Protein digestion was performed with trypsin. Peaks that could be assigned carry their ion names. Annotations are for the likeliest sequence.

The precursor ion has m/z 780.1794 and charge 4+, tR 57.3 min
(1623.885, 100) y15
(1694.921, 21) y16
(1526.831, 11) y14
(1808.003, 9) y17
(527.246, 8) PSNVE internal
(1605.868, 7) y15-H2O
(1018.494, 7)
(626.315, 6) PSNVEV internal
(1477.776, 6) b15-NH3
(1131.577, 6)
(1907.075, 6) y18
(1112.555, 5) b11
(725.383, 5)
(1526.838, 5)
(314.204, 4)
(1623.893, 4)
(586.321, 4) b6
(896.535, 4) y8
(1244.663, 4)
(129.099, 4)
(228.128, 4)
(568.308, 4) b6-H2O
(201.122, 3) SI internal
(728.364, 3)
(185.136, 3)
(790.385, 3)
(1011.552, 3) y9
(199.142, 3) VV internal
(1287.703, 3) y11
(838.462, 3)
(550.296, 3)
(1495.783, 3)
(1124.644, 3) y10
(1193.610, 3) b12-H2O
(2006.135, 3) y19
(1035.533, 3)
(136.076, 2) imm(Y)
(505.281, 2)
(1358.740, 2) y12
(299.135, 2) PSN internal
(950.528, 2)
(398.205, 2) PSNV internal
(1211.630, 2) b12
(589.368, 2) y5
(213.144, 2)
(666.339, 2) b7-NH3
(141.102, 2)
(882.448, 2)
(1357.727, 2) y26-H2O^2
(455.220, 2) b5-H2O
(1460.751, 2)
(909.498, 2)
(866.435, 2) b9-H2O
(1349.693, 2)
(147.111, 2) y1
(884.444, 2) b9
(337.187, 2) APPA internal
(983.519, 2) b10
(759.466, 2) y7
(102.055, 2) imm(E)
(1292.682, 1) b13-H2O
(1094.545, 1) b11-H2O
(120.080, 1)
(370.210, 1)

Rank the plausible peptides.
* LNSASIPSNVEVVIAPPAAYLDHAVSLNKK 99%

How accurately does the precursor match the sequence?
Taking 780.1790 as the calculated m/z, the error equals +0.5 ppm.

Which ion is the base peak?
Ion y15 is the peak at m/z 1623.885: the last 15 residues (PPAAYLDHAVSLNKK), charge 1+.

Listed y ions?
y1, y5, y7, y8, y9, y10, y11, y12, y14, y15, y16, y17, y18 and y19.

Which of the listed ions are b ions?
b6, b9, b10, b11 and b12.